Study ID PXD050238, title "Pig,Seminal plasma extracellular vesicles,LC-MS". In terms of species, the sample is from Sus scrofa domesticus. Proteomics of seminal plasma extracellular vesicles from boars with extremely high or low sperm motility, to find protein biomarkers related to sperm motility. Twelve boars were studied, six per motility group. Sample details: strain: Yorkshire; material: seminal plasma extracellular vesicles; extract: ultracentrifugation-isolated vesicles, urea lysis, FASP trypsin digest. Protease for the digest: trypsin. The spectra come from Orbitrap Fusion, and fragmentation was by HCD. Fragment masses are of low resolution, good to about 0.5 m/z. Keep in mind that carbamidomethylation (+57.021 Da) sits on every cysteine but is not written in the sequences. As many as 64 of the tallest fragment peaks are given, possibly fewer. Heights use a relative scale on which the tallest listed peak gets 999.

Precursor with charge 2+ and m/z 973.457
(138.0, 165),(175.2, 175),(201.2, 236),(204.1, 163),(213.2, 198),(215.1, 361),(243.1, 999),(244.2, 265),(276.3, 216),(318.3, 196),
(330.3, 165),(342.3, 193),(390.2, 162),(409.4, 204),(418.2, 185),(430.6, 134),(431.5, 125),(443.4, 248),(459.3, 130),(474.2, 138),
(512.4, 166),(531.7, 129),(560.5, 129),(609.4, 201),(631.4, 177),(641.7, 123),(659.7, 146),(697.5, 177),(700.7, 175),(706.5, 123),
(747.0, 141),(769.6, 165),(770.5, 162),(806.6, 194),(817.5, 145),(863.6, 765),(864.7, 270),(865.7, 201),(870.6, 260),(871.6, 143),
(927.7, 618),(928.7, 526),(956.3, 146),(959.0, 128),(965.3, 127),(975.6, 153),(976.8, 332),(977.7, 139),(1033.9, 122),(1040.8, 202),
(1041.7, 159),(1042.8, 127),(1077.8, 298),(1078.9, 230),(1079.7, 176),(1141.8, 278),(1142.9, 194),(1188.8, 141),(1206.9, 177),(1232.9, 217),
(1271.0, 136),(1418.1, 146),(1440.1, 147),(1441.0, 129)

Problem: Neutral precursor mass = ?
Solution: Evaluating 2 × (m/z − 1.00728) gives 1944.899 Da.

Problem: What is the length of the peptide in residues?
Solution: 17 residues.

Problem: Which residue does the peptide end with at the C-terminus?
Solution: Arginine, R.

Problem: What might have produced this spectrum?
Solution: IEVTSFQTLGTCAESM[Oxidation]R (99%)

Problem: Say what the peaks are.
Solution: b2 = 243.1, y8 = 927.7, a2 = 215.1, y10 = 1141.8, y7 = 870.6, b4 = 443.4, y3 = 409.4, y9 = 1040.8, y5 = 609.4, y10 isotope = 1142.9, b3 = 342.3, y1 = 175.2, b5-H2O = 512.4, y6 = 769.6, y9 isotope = 1041.7, y7 isotope = 871.6

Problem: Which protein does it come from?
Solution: P2X purinoceptor (A0A481CG63), residues 117 to 133; it is shared, with other genes numbering 7.